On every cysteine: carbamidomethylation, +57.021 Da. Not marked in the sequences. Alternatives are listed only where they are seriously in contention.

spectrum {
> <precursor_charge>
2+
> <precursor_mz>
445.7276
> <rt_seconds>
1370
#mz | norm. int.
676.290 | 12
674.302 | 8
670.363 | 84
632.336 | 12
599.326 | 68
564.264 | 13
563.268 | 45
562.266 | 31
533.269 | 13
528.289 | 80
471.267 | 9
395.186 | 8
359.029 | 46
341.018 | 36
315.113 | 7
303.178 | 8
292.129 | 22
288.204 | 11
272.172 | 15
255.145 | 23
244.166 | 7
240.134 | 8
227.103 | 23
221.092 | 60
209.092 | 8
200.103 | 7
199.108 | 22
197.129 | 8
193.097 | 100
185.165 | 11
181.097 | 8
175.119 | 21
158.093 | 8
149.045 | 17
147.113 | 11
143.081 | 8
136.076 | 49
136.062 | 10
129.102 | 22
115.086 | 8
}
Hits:
1. GYAAGAQPR | 99%
Calculated mass: 889.4406 Da
Backbone bonds with an ion: 6 of 8
From protein: E3 ubiquitin-protein ligase RBBP6 (RBBP6, Q7Z6E9)
Residues the ladder does not order: G1-Y2, A6-Q7
Peak labels: internal AA-CO 115.086 | Imm-Y 136.076 | internal AA 143.081 | y(1)-NH3 158.093 | y(1) 175.119 | a(2) 193.097 | internal AQ 200.103 | b(2) 221.092 | y(2)-NH3 255.145 | y(2) 272.172 | b(3) 292.129 | y(4) 471.267 | y(5) 528.289 | y(6) 599.326 | y(7) 670.363

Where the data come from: The biological material was derived from Homo sapiens. The sample: clinical group: histologically normal; time: adult; material: CD8+ T cells; extract: SDS-PAGE gel protein fractionation; method: gel fractionation, LTQ Orbitrap Elite; fraction: 01. Enzymatic digestion was performed using trypsin. The data were collected using HCD fragmentation.